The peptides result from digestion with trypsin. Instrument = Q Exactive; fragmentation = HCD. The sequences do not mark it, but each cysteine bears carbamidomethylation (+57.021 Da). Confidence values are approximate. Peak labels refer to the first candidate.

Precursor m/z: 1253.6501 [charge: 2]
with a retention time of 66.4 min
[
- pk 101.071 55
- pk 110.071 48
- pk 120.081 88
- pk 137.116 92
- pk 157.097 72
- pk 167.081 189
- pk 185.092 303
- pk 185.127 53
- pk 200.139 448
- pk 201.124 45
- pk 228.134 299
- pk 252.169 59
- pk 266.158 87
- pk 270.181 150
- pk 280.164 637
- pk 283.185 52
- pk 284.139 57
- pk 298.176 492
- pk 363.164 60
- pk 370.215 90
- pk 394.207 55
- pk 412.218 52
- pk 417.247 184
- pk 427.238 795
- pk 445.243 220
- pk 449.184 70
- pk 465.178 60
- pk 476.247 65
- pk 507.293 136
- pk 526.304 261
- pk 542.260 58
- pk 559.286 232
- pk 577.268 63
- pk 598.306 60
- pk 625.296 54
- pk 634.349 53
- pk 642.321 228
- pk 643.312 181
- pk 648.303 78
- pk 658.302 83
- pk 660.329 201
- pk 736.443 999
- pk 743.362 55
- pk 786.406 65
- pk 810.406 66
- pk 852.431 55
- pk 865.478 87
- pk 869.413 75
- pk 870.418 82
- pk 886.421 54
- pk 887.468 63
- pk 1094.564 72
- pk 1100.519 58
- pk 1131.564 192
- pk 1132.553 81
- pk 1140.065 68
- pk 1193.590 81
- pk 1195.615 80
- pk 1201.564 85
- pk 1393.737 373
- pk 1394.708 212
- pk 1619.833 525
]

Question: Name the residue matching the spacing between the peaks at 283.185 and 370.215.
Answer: It works out to 87.030, which fits serine (S) (residue mass 87.032).

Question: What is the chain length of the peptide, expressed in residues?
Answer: A total of 23 residues.

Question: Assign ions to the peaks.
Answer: 283.185 y2 +QK(+8), 370.215 y3 +S, 427.238 y4 +G, 526.304 y5 +V, 736.443 y7 +PL, 865.478 y8 +E, 1393.737 y13, 1619.833 y15 +PE, 1140.065 y21(2+), 228.134 b2 +NI, 412.218 b4 +PS, 786.406 b7 +IFN, 887.468 b8 +T, 137.116 y1-18, 266.158 y2-17, 852.431 y16-17(2+), 1131.564 y21-17(2+), 394.207 b4-18, 507.293 b5-18, 1193.590 b11-17, 1394.708 b13-18, 200.139 a2, 157.097 internal-VG, 167.081 internal-PS-18, 185.092 internal-PS, 201.124 internal-SI, 270.181 internal-LVG, 280.164 internal-IPS-18, 298.176 internal-IPS, 363.164 internal-FNT, 445.243 internal-PSIF, 476.247 internal-IFNT, 559.286 internal-PSIFN, 658.302 internal-PTTTQE, 660.329 internal-PSIFNT, 101.071 Q immonium, 120.081 F immonium

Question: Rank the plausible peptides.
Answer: NIPSIFNTPEPTTTQEPLVGSQK(+8)
P(correct): 99%
Next best: none

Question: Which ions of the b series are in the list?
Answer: b2, b4, b7 and b8.

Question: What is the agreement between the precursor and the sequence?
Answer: The error is +0.6 ppm, given a calculated m/z of 1253.6494.